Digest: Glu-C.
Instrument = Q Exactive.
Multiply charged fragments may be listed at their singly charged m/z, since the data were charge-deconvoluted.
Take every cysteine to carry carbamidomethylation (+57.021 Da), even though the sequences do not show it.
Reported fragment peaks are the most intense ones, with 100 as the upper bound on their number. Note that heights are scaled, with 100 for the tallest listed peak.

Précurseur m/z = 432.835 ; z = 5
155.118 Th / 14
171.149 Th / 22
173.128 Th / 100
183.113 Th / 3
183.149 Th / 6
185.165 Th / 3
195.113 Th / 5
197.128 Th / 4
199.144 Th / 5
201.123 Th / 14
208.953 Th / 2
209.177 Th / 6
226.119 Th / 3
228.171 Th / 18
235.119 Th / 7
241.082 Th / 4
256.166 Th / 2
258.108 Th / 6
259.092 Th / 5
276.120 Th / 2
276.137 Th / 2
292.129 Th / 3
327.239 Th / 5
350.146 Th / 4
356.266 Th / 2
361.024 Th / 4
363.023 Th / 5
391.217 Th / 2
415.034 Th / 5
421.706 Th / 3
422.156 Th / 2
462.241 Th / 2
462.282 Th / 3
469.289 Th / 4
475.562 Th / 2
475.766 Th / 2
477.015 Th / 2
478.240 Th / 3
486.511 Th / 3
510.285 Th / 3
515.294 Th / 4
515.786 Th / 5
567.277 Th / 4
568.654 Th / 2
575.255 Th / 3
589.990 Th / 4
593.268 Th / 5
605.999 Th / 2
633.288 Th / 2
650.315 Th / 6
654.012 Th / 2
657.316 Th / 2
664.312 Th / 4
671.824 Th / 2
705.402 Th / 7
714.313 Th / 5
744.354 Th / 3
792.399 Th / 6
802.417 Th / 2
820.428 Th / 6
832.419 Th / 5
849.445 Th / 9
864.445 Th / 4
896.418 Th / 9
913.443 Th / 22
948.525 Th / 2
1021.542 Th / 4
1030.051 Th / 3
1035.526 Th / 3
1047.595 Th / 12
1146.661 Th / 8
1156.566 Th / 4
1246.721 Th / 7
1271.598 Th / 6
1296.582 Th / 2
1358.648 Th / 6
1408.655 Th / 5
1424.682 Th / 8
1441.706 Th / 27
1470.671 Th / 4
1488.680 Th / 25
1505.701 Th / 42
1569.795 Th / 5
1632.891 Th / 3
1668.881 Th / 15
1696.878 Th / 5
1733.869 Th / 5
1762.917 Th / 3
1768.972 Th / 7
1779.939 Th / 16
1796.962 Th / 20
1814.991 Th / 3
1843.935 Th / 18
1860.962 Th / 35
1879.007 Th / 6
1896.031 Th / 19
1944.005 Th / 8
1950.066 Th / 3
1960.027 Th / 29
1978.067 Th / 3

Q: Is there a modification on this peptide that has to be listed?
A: Yes, list oxidation on M14.

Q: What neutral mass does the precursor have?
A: The calculation (m/z − 1.00728) × 5 returns 2159.139 Da.

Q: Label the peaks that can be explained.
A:
* 171.149 = internal-VV-CO
* 173.128 = a2
* 183.113 = b2-H2O
* 199.144 = internal-VV
* 201.123 = b2
* 228.171 = internal-VK
* 235.119 = internal-PH
* 258.108 = y2-H2O
* 259.092 = y2-NH3
* 276.120 = y2
* 276.137 = internal-KM(ox)
* 292.129 = internal-YQ
* 327.239 = internal-VVK
* 350.146 = internal-PHD
* 356.266 = internal-KVK
* 421.706 = y6²⁺
* 422.156 = y3-NH3
* 462.282 = internal-VKPH
* 478.240 = internal-KPHD
* 567.277 = y4
* 593.268 = internal-PHDKD
* 650.315 = y5-CH4SO
* 654.012 = y16³⁺
* 714.313 = y5
* 744.354 = y12-H2O²⁺
* 849.445 = y7-CH4SO
* 896.418 = y7-NH3
* 913.443 = y7
* 1021.542 = y17-NH3²⁺
* 1030.051 = y17²⁺
* 1156.566 = y9
* 1271.598 = y10
* 1408.655 = y11
* 1441.706 = y12-CH4SO
* 1488.680 = y12-NH3
* 1505.701 = y12
* 1569.795 = y13-CH4SO
* 1796.962 = y15-CH4SO
* 1843.935 = y15-NH3
* 1860.962 = y15
* 1896.031 = y16-CH4SO
* 1960.027 = y16

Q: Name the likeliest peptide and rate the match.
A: TVVKVKPHDKDAKM(ox)KYQE
Match confidence: 0.99

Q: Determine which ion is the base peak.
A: The signal at m/z 173.128 is annotated a2: the first 2 residues (TV), charge 1+, minus CO.

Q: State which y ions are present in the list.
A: y2, y4, y5, y6, y7, y9, y10, y11, y12, y15, y16 and y17.

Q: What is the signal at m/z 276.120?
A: At m/z 276.120 the ion is y2, which denotes the last 2 residues (QE), charge 1+.